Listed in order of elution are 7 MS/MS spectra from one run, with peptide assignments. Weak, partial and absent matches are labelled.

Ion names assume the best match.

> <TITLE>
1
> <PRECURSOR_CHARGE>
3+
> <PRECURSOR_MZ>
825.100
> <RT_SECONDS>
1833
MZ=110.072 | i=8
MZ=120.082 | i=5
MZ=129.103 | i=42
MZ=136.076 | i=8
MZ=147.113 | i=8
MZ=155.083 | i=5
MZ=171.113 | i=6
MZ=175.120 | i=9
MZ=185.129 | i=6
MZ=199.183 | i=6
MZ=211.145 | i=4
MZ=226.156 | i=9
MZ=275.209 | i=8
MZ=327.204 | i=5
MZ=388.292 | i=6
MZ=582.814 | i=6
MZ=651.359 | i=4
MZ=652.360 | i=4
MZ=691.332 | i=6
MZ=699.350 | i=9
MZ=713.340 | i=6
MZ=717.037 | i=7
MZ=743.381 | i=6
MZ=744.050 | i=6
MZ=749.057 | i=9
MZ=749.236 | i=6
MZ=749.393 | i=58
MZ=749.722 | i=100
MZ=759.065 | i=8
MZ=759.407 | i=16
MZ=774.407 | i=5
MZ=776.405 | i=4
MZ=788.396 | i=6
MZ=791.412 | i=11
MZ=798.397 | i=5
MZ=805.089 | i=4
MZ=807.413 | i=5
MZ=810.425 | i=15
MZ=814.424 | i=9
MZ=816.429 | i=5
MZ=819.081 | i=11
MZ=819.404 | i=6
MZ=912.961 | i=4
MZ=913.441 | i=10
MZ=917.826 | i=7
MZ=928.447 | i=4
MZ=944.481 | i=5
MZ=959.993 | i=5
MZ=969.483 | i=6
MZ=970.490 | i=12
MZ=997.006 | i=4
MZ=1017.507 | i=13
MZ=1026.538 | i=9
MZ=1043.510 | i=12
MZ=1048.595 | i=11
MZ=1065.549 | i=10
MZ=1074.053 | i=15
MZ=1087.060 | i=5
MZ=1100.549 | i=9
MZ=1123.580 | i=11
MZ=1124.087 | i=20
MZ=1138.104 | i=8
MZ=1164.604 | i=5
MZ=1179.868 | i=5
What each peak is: y1 at 147.113; y2 at 275.209; y3 at 388.292; y9 at 1048.595; y16^2 at 959.993; y17^2 at 1017.507; y18^2 at 1074.053; y19^2 at 1138.104; y19^3 at 759.065; y20^3 at 791.412; b3 at 327.204; b12^2 at 713.340; b16^2 at 928.447; b18^2 at 1043.510; y1-H2O at 129.103; y18-NH3^2 at 1065.549; a2 at 171.113; prec-H2O^3 at 819.081; prec-NH3^3 at 819.404; immonium H at 110.072; immonium F at 120.082
Proposed peptide: TPKLDELEHGPWPSFVTEIKK plus a sodium ion in place of a proton (+21.982 Da), site not determined
Assignment confidence: 40%

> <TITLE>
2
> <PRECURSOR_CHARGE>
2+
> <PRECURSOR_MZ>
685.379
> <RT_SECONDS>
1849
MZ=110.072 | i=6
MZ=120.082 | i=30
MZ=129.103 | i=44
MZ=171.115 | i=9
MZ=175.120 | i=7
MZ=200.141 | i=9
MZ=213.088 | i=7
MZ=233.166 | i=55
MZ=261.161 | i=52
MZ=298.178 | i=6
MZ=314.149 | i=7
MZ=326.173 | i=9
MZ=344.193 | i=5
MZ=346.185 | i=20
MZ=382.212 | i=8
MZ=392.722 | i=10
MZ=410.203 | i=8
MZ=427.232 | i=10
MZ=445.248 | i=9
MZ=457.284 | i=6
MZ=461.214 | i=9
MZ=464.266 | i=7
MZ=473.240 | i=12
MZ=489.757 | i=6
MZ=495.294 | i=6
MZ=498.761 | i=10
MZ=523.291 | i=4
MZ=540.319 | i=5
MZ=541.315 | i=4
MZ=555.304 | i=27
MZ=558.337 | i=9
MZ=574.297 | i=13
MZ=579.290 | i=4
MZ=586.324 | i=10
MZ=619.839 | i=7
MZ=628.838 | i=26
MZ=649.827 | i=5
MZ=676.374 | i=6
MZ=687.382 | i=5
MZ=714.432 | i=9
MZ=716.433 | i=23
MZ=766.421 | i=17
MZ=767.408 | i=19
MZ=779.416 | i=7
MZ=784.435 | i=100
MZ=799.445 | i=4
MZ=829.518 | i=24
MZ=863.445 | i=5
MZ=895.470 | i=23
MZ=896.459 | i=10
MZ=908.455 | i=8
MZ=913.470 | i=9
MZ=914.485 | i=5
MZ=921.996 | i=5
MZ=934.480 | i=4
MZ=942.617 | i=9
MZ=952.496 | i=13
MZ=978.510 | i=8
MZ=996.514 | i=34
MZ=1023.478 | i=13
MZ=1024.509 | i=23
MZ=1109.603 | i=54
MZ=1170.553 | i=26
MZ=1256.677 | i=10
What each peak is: y1 at 175.120; y3 at 346.185; y4 at 461.214; y5 at 574.297; y6 at 687.382; y6^2 at 344.193; y7 at 784.435; y7^2 at 392.722; y8 at 913.470; y9 at 996.514; y9^2 at 498.761; y10 at 1109.603; y10^2 at 555.304; y11 at 1256.677; y11^2 at 628.838; b2 at 261.161; b4 at 457.284; b5 at 586.324; y7-H2O at 766.421; y7-NH3 at 767.408; y8-H2O at 895.470; y8-NH3 at 896.459; y9-H2O at 978.510; y9-H2O^2 at 489.757; y11-H2O^2 at 619.839; a2 at 233.166; prec-H2O^2 at 676.374; int T(-18.01)E at 213.088; int IT(-18.01)E at 326.173; int FIT(-18.01)E at 473.240; immonium F at 120.082
Proposed peptide: IFIT(-18.01)EPLLDNGR
Assignment confidence: 60%
Other candidates: IFITE(-18.01)PLLDNGR, probability 30%

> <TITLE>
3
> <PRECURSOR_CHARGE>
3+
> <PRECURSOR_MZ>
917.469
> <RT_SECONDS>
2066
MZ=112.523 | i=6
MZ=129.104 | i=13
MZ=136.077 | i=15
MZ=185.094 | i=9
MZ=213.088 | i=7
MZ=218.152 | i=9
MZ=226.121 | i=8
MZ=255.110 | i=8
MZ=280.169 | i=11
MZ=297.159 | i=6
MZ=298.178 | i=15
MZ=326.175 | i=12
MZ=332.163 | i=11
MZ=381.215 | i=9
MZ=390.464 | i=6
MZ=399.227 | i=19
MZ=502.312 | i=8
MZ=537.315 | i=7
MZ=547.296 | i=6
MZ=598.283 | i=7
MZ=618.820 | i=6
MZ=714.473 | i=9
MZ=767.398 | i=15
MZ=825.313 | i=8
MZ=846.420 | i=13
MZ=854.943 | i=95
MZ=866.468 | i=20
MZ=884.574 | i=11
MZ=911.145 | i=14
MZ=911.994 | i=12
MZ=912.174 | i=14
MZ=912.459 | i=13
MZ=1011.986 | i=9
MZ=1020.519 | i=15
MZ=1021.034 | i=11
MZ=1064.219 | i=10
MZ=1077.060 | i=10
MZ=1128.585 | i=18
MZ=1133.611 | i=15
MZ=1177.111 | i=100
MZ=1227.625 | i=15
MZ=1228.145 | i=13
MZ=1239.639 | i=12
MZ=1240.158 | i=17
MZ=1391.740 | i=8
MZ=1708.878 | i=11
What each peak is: y4 at 502.312; y6 at 714.473; y8 at 884.574; y12 at 1391.740; y15 at 1708.878; y15^2 at 854.943; y17^2 at 1020.519; y18^2 at 1077.060; y19^2 at 1133.611; y21^2 at 1239.639; b6 at 598.283; y15-NH3^2 at 846.420; b3-H2O at 255.110; int PDL at 326.175; int DGLI at 399.227; immonium Y at 136.077
Proposed peptide: GTNPDLIW(+31.99)LPGYYNDDGLIVKQAR
Assignment confidence: 40%

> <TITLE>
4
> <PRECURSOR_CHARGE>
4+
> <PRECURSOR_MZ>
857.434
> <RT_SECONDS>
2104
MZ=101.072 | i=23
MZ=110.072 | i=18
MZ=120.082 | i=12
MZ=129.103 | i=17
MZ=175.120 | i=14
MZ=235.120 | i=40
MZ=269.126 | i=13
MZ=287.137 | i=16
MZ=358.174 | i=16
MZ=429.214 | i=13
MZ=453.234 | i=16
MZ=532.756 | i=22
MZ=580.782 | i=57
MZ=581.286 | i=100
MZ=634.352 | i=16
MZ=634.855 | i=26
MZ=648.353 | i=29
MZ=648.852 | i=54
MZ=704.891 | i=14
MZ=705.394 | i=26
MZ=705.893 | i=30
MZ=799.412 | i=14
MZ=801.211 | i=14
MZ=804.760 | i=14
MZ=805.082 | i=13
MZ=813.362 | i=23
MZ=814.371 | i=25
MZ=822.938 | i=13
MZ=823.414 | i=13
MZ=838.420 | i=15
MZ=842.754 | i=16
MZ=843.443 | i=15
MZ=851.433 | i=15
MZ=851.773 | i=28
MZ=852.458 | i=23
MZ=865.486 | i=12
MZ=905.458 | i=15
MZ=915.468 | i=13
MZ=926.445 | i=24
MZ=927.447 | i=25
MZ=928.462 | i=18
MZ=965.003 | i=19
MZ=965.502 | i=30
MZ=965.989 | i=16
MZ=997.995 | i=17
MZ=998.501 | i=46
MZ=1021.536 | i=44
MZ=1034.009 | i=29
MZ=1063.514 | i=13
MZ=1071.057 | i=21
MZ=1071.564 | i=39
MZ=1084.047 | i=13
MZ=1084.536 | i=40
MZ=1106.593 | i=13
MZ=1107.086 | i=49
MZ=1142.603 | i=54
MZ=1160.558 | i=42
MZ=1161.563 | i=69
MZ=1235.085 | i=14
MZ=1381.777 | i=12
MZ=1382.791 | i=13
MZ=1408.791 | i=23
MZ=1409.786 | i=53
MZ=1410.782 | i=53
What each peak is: y1 at 175.120; y16^2 at 905.458; y18^2 at 998.501; y19^2 at 1034.009; y20^2 at 1084.536; y23^2 at 1235.085; y24^3 at 842.754; immonium Q at 101.072; immonium H at 110.072; immonium F at 120.082
Proposed peptide: NMASLTIGLGPGFTAGEDVDQVVETN(+0.98)RGHNLGR
Assignment confidence: 25%
Other candidates: NMASLTIGLGPGFTAGEDVDQVVETNRGHN(+0.98)LGR, probability 20%; NMASLTIGLGPGFTAGEDVDQ(+0.98)VVETNRGHNLGR, probability 10%

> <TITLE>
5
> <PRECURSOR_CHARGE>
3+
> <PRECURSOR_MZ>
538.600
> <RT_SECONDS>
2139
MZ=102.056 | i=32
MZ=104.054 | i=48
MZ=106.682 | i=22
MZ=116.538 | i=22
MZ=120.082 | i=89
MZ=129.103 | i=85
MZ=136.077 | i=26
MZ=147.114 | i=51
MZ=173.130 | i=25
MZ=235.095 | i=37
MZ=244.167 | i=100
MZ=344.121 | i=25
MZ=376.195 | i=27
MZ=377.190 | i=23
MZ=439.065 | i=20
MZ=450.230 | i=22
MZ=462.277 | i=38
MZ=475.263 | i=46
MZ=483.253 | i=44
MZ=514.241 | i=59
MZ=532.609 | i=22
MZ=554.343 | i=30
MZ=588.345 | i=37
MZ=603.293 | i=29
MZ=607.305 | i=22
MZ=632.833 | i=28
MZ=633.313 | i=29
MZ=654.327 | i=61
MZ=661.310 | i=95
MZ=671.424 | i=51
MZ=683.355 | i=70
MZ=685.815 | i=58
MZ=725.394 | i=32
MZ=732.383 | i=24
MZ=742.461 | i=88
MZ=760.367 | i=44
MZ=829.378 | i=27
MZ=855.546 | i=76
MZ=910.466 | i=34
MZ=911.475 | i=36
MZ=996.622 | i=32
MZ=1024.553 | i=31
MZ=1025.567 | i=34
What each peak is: y1 at 147.114; y2 at 244.167; y9^2 at 483.253; y12^2 at 632.833; y13^2 at 683.355; y1-H2O at 129.103; immonium M at 104.054
Proposed peptide: TM(+15.99)TLADLGLSALEPK with a calcium ion in place of two protons (+37.947 Da); the site is not settled
Assignment confidence: 40%

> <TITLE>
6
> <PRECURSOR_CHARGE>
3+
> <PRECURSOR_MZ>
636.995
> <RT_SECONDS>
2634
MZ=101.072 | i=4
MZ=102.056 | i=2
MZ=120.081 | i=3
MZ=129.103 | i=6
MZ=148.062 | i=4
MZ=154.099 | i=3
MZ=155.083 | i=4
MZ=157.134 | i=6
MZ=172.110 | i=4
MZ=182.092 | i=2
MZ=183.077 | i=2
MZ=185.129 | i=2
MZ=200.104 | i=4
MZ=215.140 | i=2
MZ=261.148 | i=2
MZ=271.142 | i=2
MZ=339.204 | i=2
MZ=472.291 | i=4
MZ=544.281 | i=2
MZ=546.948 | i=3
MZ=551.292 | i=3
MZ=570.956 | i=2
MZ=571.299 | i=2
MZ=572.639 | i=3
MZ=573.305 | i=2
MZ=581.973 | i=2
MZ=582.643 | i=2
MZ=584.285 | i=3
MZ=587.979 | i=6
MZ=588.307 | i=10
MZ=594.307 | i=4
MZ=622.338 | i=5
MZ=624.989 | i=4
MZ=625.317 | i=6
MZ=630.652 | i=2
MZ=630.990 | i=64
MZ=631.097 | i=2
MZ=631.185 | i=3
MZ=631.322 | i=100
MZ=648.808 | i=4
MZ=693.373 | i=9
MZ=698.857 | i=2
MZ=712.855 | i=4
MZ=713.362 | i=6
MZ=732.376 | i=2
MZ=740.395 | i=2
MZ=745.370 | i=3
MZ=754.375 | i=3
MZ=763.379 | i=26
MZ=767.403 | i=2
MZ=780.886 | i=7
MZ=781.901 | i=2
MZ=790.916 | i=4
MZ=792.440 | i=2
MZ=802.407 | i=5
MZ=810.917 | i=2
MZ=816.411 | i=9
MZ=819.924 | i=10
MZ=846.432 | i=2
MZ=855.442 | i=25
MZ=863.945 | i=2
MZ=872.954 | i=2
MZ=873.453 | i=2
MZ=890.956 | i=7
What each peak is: y1 at 148.062; y2 at 261.148; y7 at 588.307; y14^2 at 712.855; y15^2 at 763.379; y16^2 at 819.924; y16^3 at 546.948; y17^2 at 855.442; y18^2 at 890.956; y18^3 at 594.307; b2 at 200.104; b3 at 271.142; y15-H2O^2 at 754.375; y16-H2O^2 at 810.917; y17-H2O^2 at 846.432; b2-H2O at 182.092; b2-NH3 at 183.077; b15-NH3^2 at 745.370; b16-NH3^2 at 780.886; b17-NH3^2 at 816.411; b18-NH3^2 at 872.954; a1 at 101.072; a2 at 172.110; prec-H2O^3 at 630.990; prec-NH3^3 at 631.322; int AI-CO at 157.134; int AI at 185.129; int IT at 215.140; immonium E at 102.056; y14^2 M+1 at 713.362; b18-NH3^2 M+1 at 873.453
Proposed peptide: QAAITKEISEIVGGAAALE plus a calcium ion in place of two protons (+37.947 Da), site not determined
Assignment confidence: 40%

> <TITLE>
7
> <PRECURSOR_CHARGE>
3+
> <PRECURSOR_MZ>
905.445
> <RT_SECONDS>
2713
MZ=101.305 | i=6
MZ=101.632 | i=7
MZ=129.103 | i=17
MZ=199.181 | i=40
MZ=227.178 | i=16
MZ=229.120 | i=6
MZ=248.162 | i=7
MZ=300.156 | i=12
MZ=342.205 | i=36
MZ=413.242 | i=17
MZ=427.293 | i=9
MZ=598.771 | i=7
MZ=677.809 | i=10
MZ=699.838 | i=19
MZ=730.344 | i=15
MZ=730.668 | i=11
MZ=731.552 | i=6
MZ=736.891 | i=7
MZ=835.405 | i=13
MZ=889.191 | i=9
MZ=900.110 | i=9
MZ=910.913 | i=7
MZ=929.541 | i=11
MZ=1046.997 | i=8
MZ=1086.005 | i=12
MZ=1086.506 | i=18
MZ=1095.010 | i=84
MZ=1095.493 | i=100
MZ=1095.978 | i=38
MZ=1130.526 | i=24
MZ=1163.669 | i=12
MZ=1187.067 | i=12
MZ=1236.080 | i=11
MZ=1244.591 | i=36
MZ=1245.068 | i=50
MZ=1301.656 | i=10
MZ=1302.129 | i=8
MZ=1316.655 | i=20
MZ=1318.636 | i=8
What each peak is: y2 at 248.162; y13 at 1316.655; y17^2 at 910.913; y21^2 at 1095.010; y22^2 at 1130.526; y23^2 at 1187.067; y24^2 at 1244.591; b2 at 227.178; b3 at 342.205; y1-H2O at 129.103; y21-H2O^2 at 1086.005; y21-NH3^2 at 1086.506; y24-NH3^2 at 1236.080; a2 at 199.181; int ID at 229.120; int DLA at 300.156; int IDLA at 413.242
Proposed peptide: LIDLAPSIAGFFDPNNGGLSQTAETK and a potassium ion in place of a proton (+37.956 Da), position not fixed by the fragments
Assignment confidence: 40%

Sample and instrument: Sample origin: Acididesulfobacillus acetoxydans. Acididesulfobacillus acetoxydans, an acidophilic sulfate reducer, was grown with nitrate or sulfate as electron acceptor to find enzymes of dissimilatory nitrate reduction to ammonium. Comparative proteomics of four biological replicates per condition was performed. Sample details: strain: DSM 29876; material: cells; medium: anoxic basal medium with glycerol and yeast extract; time: mid-exponential phase; treatment: sulfate as electron acceptor (20 mM sulfate). Cleaved with trypsin. Fragmentation: HCD; instrument: Orbitrap Exploris 480.